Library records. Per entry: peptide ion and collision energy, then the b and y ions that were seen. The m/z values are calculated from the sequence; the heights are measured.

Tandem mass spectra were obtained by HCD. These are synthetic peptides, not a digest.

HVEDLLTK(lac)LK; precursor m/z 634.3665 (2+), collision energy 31
[147.113, 30.7%](y1) [237.135, 100.0%](b2) [260.197, 18.4%](y2) [366.177, 3.7%](b3)
[404.714, 0.6%](b7^2+) [460.313, 17.8%](y3) [481.204, 16.1%](b4) [504.772, 1.6%](b8^2+)
[561.361, 18.5%](y4) [594.288, 14.2%](b5) [674.445, 8.8%](y5) [707.372, 14.0%](b6)
[787.529, 15.2%](y6) [808.420, 6.8%](b7) [902.556, 14.6%](y7) [1008.536, 10.7%](b8)
[1031.598, 76.0%](y8) [1121.620, 5.4%](b9) [1130.667, 26.9%](y9)

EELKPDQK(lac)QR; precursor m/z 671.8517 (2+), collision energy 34
[175.119, 6.5%](y1) [259.092, 20.0%](b2) [372.177, 3.7%](b3) [422.220, 5.4%](y6^2+)
[486.267, 12.0%](y7^2+) [503.294, 2.6%](y3) [542.809, 5.4%](y8^2+) [631.352, 11.1%](y4)
[746.379, 4.2%](y5) [843.432, 100.0%](y6) [971.527, 7.3%](y7) [1084.611, 2.3%](y8)

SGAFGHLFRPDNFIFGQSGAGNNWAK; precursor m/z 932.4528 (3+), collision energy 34
[145.061, 7.4%](b2) [147.113, 37.7%](y1) [216.098, 12.5%](b3) [218.150, 19.3%](y2)
[404.229, 24.1%](y3) [420.188, 24.1%](b5) [518.272, 20.9%](y4) [675.333, 5.7%](y13^2+)
[689.337, 50.6%](y6) [760.374, 23.4%](y7) [817.395, 69.5%](y8) [817.399, 69.5%](b8)
[904.427, 100.0%](y9) [973.500, 12.6%](b9) [1032.486, 14.1%](y10) [1089.507, 95.7%](y11)
[1236.576, 62.7%](y12) [1299.623, 14.6%](b12)

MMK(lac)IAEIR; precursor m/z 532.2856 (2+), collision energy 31
[175.119, 100.0%](y1) [263.088, 20.5%](b2) [288.203, 37.0%](y2) [301.187, 4.6%](y5^2+)
[401.245, 26.5%](y6^2+) [417.246, 16.4%](y3) [445.230, 5.1%](b7^2+) [463.204, 38.5%](b3)
[466.765, 10.8%](y7^2+) [488.283, 84.7%](y4) [576.288, 7.2%](b4) [601.367, 95.6%](y5)
[647.326, 1.4%](b5) [776.368, 4.6%](b6) [801.483, 89.7%](y6) [932.523, 26.4%](y7)

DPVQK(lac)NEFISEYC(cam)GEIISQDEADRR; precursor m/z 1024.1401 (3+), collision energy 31
[166.114, 9.2%](y2^2+) [175.119, 61.9%](y1) [213.087, 69.4%](b2) [312.155, 100.0%](b3)
[323.667, 5.3%](y5^2+) [331.220, 64.1%](y2) [440.214, 96.4%](b4) [442.211, 4.5%](b7^2+)
[445.210, 7.3%](y7^2+) [446.247, 32.3%](y3) [488.726, 26.3%](y8^2+) [545.268, 18.1%](y9^2+)
[601.810, 17.3%](y10^2+) [640.330, 67.9%](b5) [646.327, 16.7%](y5) [680.325, 5.0%](b11^2+)
[754.373, 12.9%](b6) [761.354, 5.2%](y6) [774.857, 0.9%](y13^2+) [856.389, 3.1%](y14^2+)
[883.416, 5.4%](b7) [1020.968, 1.9%](y17^2+) [1030.484, 6.0%](b8) [1047.988, 16.5%](b17^2+)
[1143.568, 11.0%](b9) [1155.533, 5.7%](b19^2+) [1202.612, 3.7%](y10) [1213.047, 4.2%](b20^2+)
[1230.600, 5.6%](b10) [1359.643, 2.7%](b11) [1380.132, 5.6%](y22^2+)

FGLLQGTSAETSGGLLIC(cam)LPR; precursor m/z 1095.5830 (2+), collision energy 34
[175.119, 29.3%](y1) [205.097, 34.4%](b2) [272.172, 33.8%](y2) [318.181, 74.6%](b3)
[385.256, 18.4%](y3) [431.265, 6.5%](b4) [545.286, 41.2%](y4) [658.370, 23.4%](y5)
[771.455, 20.6%](y6) [884.539, 7.8%](y7) [941.560, 13.6%](y8) [998.582, 32.5%](y9)
[1085.614, 48.3%](y10) [1186.661, 65.0%](y11) [1315.704, 50.6%](y12) [1386.741, 48.9%](y13)
[1473.773, 64.8%](y14) [1574.821, 32.6%](y15) [1631.842, 100.0%](y16) [1759.901, 19.5%](y17)

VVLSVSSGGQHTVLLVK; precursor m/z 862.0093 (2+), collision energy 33
[147.113, 31.2%](y1) [199.144, 100.0%](b2) [246.181, 20.3%](y2) [312.228, 19.8%](b3)
[359.265, 8.9%](y3) [399.260, 23.6%](b4) [472.349, 13.7%](y4) [526.317, 5.2%](y10^2+)
[569.833, 6.6%](y11^2+) [571.418, 5.4%](y5) [613.349, 12.6%](y12^2+) [662.883, 9.5%](y13^2+)
[672.465, 9.3%](y6) [706.399, 10.6%](y14^2+) [762.941, 21.7%](y15^2+) [809.524, 12.1%](y7)
[937.583, 6.0%](y8) [994.604, 8.7%](y9) [1051.626, 19.9%](y10) [1138.658, 35.0%](y11)
[1152.601, 7.1%](b12) [1225.690, 86.3%](y12) [1251.669, 9.9%](b13) [1324.758, 20.5%](y13)
[1364.753, 11.8%](b14) [1411.790, 39.7%](y14) [1477.837, 6.6%](b15) [1524.874, 17.8%](y15)

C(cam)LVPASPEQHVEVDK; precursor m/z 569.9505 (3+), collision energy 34
[147.113, 25.9%](y1) [262.140, 18.1%](y2) [274.122, 100.0%](b2) [361.208, 12.6%](y3)
[373.190, 41.4%](b3) [490.251, 16.9%](y4) [540.770, 38.7%](y9^2+) [541.280, 16.8%](b5)
[584.286, 29.2%](y10^2+) [589.319, 12.9%](y5) [619.804, 9.8%](y11^2+) [668.331, 47.9%](y12^2+)
[717.865, 3.0%](y13^2+) [725.365, 6.1%](b7) [726.378, 19.3%](y6) [854.408, 12.1%](b8)
[854.437, 12.1%](y7) [983.479, 7.2%](y8) [1080.532, 54.4%](y9) [1167.564, 27.3%](y10)
[1238.601, 19.4%](y11)

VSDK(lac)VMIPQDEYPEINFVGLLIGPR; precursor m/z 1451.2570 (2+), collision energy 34
[175.119, 6.0%](y1) [187.108, 5.7%](b2) [272.172, 4.7%](y2) [329.193, 27.3%](y3)
[442.277, 11.0%](y4) [502.251, 100.0%](b4) [555.361, 10.7%](y5) [601.319, 43.4%](b5)
[668.445, 3.3%](y6) [725.467, 18.2%](y7) [732.360, 30.7%](b6) [824.535, 8.3%](y8)
[845.444, 7.2%](b7) [971.604, 7.3%](y9) [1085.647, 22.6%](y10) [1198.731, 19.8%](y11)
[1424.826, 93.8%](y13) [1587.889, 26.8%](y14) [1716.932, 26.2%](y15) [1831.959, 10.8%](y16)

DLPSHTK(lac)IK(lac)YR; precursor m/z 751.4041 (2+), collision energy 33
[175.119, 23.4%](y1) [229.118, 10.0%](b2) [326.171, 5.4%](b3) [338.182, 9.8%](y2)
[413.203, 1.5%](b4) [538.298, 16.2%](y3) [545.306, 42.5%](y7^2+) [550.262, 2.9%](b5)
[588.822, 15.9%](y8^2+) [637.349, 100.0%](y9^2+) [651.310, 1.4%](b6) [651.382, 23.0%](y4)
[693.891, 15.6%](y10^2+) [851.426, 2.7%](b7) [851.499, 32.5%](y5) [952.546, 67.0%](y6)
[964.510, 3.1%](b8) [1089.605, 18.7%](y7) [1176.637, 30.9%](y8) [1273.690, 33.3%](y9)